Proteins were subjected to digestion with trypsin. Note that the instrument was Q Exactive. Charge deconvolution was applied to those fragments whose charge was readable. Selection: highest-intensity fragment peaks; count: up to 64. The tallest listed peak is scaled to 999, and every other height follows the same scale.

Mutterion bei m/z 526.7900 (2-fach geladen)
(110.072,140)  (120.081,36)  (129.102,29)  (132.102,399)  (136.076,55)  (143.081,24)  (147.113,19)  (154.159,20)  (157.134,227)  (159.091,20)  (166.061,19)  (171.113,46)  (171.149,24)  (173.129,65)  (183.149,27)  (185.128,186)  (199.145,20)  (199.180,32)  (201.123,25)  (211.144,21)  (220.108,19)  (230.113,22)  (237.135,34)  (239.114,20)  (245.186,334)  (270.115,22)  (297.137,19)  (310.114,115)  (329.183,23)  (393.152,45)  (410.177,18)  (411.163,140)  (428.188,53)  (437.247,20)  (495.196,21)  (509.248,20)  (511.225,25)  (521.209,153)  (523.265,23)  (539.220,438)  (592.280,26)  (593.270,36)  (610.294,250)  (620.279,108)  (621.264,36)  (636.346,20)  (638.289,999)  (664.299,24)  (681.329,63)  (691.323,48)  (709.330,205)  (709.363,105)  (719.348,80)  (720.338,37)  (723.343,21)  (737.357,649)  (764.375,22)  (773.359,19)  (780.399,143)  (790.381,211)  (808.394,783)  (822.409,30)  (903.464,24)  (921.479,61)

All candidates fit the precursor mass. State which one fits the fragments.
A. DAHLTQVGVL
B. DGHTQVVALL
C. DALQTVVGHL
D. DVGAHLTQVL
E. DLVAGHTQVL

B; DGHTQVVALL. Matches among the b and y ions: 3 for A, 10 for B, 2 for C, 3 for D and 3 for E.

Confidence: 99%
Peak labels: b6+ = 638.289, b8+ = 808.394, b7+ = 737.357, b5+ = 539.220, y1+ = 132.102, y2+ = 245.186, a6+ = 610.294, int(AL-CO) = 157.134, b8-H2O+ = 790.381, int(AL) = 185.128, b5-H2O+ = 521.209, a8+ = 780.399, b4+ = 411.163, H immonium = 110.072, b3+ = 310.114, b6-H2O+ = 620.279, a7+ = 709.363, b7-H2O+ = 719.348, b9+ = 921.479, int(VA) = 171.113, b4-H2O+ = 393.152, b6-NH3+ = 621.264, a5+ = 511.225, int(VV-CO) = 171.149, b9-H2O+ = 903.464, int(TQV) = 329.183, int(TQ) = 230.113, b5++ = 270.115, int(HT) = 239.114, int(VV) = 199.145